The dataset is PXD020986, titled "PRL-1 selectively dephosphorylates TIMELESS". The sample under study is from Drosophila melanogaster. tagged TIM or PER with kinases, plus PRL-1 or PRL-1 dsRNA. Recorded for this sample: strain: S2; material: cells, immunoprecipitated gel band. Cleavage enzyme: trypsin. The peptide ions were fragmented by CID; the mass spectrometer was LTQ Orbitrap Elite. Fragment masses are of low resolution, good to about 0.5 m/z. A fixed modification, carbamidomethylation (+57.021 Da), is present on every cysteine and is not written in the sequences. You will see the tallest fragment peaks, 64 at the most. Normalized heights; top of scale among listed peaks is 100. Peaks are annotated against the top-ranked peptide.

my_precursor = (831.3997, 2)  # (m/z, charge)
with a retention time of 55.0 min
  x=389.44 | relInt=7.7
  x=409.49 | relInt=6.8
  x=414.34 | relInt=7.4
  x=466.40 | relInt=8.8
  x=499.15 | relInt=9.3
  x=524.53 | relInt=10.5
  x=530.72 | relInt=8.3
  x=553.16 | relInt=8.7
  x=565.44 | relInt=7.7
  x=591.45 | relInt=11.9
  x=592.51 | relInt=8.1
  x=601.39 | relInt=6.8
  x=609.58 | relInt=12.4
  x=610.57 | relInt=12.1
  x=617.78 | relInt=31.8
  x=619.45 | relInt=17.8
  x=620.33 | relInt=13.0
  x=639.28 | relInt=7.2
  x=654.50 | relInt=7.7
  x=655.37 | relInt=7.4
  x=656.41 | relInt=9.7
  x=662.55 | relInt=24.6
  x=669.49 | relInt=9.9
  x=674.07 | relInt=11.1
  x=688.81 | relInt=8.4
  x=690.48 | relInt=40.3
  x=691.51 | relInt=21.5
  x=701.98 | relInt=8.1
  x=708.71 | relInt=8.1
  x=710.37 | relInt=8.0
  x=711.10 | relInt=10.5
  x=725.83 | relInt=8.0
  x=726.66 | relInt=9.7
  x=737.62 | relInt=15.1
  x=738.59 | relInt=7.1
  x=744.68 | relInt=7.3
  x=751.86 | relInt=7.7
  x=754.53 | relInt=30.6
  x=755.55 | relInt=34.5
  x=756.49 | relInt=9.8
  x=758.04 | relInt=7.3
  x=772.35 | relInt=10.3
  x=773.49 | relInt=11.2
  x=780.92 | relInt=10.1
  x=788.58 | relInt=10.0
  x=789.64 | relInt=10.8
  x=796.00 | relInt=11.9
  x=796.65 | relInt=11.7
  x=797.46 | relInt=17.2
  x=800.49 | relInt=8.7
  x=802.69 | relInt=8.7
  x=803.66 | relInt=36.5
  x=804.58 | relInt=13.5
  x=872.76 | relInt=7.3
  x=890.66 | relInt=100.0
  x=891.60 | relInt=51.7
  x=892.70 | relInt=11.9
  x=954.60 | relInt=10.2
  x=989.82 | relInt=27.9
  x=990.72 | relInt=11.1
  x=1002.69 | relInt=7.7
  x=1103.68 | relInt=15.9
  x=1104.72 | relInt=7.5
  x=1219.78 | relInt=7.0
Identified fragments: [(389.44, "y3"), (619.45, "y5"), (690.48, "y6"), (803.66, "y7"), (890.66, "y8"), (989.82, "y9"), (1103.68, "y10"), (772.35, "b7"), (758.04, "y14-H2O 2+"), (656.41, "b6-NH3"), (754.53, "b7-H2O"), (954.60, "b9-H2O"), (691.51, "y6 M+1"), (804.58, "y7 M+1"), (891.60, "y8 M+1"), (990.72, "y9 M+1"), (1104.72, "y10 M+1")]
Best candidate: ELNSDNVSLAS[+27.9949]DLTR, probability 70%; or ELNSDNVSLASDLT[+27.9949]R, probability 15%
These differ only in where the modification sits.
Taxon: Drosophila melanogaster